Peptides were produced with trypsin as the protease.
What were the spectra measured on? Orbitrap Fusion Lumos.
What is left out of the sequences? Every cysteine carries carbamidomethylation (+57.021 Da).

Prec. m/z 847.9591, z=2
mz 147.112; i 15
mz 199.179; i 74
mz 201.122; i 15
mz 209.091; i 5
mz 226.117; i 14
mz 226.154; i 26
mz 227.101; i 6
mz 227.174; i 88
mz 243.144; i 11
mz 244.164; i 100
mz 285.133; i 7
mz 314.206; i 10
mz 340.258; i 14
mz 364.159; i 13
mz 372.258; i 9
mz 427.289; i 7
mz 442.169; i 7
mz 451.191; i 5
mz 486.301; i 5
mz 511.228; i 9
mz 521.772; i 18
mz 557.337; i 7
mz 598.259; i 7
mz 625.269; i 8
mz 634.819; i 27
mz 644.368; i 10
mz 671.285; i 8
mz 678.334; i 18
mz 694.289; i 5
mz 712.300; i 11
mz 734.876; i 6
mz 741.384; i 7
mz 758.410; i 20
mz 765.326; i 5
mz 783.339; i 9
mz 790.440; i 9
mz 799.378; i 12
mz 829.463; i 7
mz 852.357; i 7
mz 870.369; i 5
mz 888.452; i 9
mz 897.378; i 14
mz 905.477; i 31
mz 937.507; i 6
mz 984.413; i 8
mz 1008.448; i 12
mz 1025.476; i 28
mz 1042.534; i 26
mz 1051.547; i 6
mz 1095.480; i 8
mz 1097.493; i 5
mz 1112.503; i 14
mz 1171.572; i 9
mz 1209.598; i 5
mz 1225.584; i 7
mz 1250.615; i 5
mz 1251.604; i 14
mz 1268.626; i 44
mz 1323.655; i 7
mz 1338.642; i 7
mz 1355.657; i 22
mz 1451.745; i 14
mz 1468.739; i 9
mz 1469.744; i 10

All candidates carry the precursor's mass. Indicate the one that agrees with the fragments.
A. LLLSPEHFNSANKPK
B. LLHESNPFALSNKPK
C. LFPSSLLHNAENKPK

Selected: A, LLLSPEHFNSANKPK.

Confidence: 0.99
Fragment annotation: {"y1": 147.11, "a2": 199.18, "internal LS": 201.12, "internal PE-H2O": 209.09, "y2-H2O": 226.15, "internal PE": 227.10, "b2": 227.17, "internal NK": 243.14, "y2": 244.16, "internal HF": 285.13, "internal LLS": 314.21, "b3": 340.26, "internal PEH": 364.16, "y3": 372.26, "b4": 427.29, "internal SPEH": 451.19, "y4": 486.30, "internal PEHF": 511.23, "y9^2": 521.77, "y5": 557.34, "internal PEHFN": 625.27, "y11^2": 634.82, "y6": 644.37, "y12^2": 678.33, "internal PEHFNS": 712.30, "y13^2": 734.88, "y7-NH3": 741.38, "y7": 758.41, "b7": 790.44, "y8-NH3": 888.45, "y8": 905.48, "b8": 937.51, "y9": 1042.53, "b9": 1051.55, "y10": 1171.57, "y11-H2O": 1250.62, "y11-NH3": 1251.60, "y11": 1268.63, "b12": 1323.66, "y12-NH3": 1338.64, "y12": 1355.66, "b13": 1451.75, "y13": 1468.74, "y13 13C": 1469.74}